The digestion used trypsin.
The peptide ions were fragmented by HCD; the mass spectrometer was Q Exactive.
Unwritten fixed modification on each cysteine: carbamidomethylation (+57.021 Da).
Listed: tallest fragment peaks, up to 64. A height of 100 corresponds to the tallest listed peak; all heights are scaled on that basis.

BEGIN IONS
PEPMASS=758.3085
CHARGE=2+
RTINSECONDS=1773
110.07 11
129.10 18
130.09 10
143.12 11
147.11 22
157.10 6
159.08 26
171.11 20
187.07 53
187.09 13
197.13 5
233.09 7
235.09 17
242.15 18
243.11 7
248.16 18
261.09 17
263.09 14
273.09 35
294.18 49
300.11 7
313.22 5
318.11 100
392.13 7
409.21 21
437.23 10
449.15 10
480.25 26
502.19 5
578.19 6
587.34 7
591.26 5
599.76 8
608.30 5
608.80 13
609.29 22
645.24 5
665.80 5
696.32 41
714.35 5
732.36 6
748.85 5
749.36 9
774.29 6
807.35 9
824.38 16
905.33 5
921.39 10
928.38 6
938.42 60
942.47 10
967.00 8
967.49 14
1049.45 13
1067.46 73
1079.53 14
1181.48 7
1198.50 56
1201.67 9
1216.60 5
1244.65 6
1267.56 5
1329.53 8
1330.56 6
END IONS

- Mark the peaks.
  y_1 147.11, y_2 294.18, y_3 409.21, y_4 480.25, y_5 609.29, y_6 696.32, y_7 824.38, y_8 938.42, y_9 1067.46, y_10 1198.50, y_10^2 599.76, y_11 1329.53, b_2 187.07, b_3 318.11, b_4 449.15, b_5 578.19, y_1-H2O 129.10, y_1-NH3 130.09, y_7-NH3 807.35, y_8-NH3 921.39, y_9-H2O 1049.45, y_10-NH3 1181.48, a_2 159.08, ME-CO internal 233.09, MM-CO internal 235.09, NQ internal 243.11, ME internal 261.09, MM internal 263.09

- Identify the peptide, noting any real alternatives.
  DAMMENQSEADFK
Conf.: confident

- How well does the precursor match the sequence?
  Referenced to the computed m/z of 758.3081, the error is +0.5 ppm.